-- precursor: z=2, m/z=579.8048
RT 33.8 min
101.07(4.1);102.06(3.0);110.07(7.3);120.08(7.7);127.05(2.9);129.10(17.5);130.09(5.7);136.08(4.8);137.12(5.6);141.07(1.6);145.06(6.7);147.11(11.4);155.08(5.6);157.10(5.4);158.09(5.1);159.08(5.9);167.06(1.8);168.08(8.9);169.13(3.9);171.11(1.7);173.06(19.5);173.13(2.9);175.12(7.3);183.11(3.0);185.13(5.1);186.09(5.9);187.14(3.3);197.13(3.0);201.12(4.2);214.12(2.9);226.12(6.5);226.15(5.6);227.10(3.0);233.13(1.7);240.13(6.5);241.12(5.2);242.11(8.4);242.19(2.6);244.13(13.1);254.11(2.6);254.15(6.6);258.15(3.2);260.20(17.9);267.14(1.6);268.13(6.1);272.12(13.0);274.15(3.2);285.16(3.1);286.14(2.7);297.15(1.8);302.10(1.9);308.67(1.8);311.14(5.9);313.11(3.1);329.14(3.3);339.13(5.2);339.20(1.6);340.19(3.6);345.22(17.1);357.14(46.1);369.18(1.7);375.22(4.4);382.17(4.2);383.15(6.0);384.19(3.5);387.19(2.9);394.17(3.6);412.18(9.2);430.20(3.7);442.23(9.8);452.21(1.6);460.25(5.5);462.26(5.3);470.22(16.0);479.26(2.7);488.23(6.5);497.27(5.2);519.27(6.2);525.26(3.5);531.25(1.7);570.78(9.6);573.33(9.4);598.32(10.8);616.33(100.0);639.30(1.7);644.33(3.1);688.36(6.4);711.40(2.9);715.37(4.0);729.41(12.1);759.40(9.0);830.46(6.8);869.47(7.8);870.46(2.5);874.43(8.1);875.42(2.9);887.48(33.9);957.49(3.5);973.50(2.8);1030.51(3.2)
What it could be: {"DGVGTLPGSDLK": "confident, 99%"}
PTMs: none | Elemental formula: C49H83N13O19 | Precursor mass error: +1.9 ppm | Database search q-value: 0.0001 | Protein's organism: Homo sapiens | Neutral mass: 1157.595 Da | Residues whose order the peaks leave open: D1-G2
Ion assignments: y(1)-H2O 129.10 | y(1)-NH3 130.09 | internal-GT-H2O 141.07 | a(2) 145.06 | y(1) 147.11 | internal-PG 155.08 | internal-GV 157.10 | internal-GT 159.08 | b(2) 173.06 | internal-GVG 214.12 | internal-VGT-H2O 240.13 | internal-PGS 242.11 | y(2)-H2O 242.19 | a(3) 244.13 | b(3)-H2O 254.11 | internal-VGT 258.15 | y(2) 260.20 | b(3) 272.12 | y(6)++ 308.67 | b(4)-H2O 311.14 | b(4) 329.14 | internal-PGSD 357.14 | y(3) 375.22 | b(5)-H2O 412.18 | b(5) 430.20 | y(4) 462.26 | internal-PGSDL 470.22 | y(5) 519.27 | b(6)-H2O 525.26 | y(6)-H2O 598.32 | y(6) 616.33 | y(7)-H2O 711.40 | y(7) 729.41 | y(8) 830.46 | y(9)-H2O 869.47 | y(9)-NH3 870.46 | y(9) 887.48

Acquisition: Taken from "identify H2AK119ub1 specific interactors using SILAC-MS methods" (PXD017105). Organism of origin: Homo sapiens. Recorded for this sample: strain: HEK293T; material: nuclear extract pull-down; extract: mononucleosome pull-down, in-gel digest; bait: H2AK119ub1 mononucleosome and unmodified H2A mononucleosome mixed. Digestion enzyme: trypsin. The mass spectrometer used was Q Exactive, with HCD as the fragmentation method.